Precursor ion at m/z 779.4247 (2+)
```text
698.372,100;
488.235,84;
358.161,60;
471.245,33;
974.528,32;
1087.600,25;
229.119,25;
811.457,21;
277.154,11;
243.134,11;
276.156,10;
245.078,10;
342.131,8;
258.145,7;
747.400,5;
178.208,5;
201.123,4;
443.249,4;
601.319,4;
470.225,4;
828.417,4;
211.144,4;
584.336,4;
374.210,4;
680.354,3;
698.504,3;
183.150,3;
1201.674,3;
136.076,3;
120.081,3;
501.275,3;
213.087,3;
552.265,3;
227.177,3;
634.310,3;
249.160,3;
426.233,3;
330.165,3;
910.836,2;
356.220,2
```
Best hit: LDQ(+0.98)LIYIPLPDEK (confidence 0.99)
Modifications: deamidation on Q3
Elemental formula: C73H116N14O23
Precursor error: +0.7 ppm
Backbone bonds with an ion: 9 of 12
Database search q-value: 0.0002
Residues the ladder does not order: L1-D2, P10-D11, E12-K13
Fragment annotation:
- imm(Y), 136.076
- internal-IP-28, 183.150
- a(2), 201.123
- internal-IP, 211.144
- internal-PD, 213.087
- internal-LI, 227.177
- b(2), 229.119
- internal-Q(+0.98)L, 243.134
- internal-DQ(+0.98), 245.078
- internal-IY-28, 249.160
- y(2)-18, 258.145
- y(2), 276.156
- internal-IY, 277.154
- a(3), 330.165
- internal-PDE, 342.131
- internal-Q(+0.98)LI, 356.220
- b(3), 358.161
- internal-YIP, 374.210
- a(4), 443.249
- y(4)-18, 470.225
- b(4), 471.245
- y(4), 488.235
- internal-PLPDE, 552.265
- y(5), 601.319
- y(6), 698.372
- b(6), 747.400
- y(7), 811.457
- y(8), 974.528
- y(9), 1087.600

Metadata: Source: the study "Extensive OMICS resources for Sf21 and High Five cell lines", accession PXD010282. The study covers Spodoptera frugiperda and Trichoplusia ni. Sample details: strain: High Five; material: cells; extract: tryptic peptides, high pH reversed-phase prefractionated; method: MaxQuant Andromeda peak list, HCD FTMS. The protease used was trypsin. Fragments with a clear isotope pattern were recalculated as singly charged ions.